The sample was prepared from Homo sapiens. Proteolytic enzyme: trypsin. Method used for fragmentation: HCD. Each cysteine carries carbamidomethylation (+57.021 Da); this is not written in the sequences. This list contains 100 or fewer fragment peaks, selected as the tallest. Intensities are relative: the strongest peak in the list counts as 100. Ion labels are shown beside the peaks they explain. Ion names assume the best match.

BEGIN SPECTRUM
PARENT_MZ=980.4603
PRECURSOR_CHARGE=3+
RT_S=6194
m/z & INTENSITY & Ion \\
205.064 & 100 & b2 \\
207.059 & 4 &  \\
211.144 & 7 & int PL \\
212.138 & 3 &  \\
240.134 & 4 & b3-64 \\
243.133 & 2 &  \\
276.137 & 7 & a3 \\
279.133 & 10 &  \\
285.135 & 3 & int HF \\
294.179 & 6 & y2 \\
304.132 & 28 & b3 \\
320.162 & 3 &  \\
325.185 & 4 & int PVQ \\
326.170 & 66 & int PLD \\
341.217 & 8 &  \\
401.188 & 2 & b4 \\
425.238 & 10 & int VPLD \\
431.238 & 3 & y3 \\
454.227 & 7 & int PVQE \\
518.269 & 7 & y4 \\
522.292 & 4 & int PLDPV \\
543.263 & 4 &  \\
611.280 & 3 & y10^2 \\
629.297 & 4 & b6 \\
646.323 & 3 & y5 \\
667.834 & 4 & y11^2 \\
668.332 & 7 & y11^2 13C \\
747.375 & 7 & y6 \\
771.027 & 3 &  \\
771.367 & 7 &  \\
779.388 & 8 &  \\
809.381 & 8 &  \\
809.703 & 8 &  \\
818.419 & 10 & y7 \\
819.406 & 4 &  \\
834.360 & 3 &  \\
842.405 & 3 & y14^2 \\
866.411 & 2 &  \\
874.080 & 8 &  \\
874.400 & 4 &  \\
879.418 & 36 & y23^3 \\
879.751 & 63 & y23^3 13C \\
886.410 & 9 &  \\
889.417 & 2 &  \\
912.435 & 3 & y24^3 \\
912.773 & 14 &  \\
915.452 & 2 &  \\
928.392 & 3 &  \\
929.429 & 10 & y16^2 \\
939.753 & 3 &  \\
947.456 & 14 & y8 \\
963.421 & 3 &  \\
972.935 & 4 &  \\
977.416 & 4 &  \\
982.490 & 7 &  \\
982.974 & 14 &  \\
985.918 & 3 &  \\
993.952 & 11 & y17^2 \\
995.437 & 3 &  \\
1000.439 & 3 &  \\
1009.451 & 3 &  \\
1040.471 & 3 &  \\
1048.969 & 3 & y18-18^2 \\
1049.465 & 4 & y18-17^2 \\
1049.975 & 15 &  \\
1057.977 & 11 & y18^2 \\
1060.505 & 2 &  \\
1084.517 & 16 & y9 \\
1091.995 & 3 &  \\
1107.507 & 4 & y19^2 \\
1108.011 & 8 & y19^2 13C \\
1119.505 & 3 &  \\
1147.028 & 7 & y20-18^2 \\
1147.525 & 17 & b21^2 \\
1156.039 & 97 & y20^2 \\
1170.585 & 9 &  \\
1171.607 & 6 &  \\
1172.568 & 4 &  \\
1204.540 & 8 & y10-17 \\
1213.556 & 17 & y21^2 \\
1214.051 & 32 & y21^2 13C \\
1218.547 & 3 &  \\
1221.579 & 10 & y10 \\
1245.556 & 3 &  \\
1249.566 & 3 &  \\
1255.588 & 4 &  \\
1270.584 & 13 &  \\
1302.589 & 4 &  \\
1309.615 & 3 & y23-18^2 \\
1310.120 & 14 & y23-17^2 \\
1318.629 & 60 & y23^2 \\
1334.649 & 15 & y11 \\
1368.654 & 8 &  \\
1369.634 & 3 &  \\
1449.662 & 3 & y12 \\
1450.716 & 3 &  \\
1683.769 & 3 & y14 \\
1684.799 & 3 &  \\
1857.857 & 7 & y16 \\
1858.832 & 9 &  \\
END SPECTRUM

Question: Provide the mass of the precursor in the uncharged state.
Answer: The value is 2938.359 Da, the product of (m/z − 1.00728) and 3.

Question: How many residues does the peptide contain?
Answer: Length: 26 residues.

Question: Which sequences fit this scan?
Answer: GM(+15.99)VPLDPVQESSSFDLHHEATQSHFK
Assignment confidence: 99%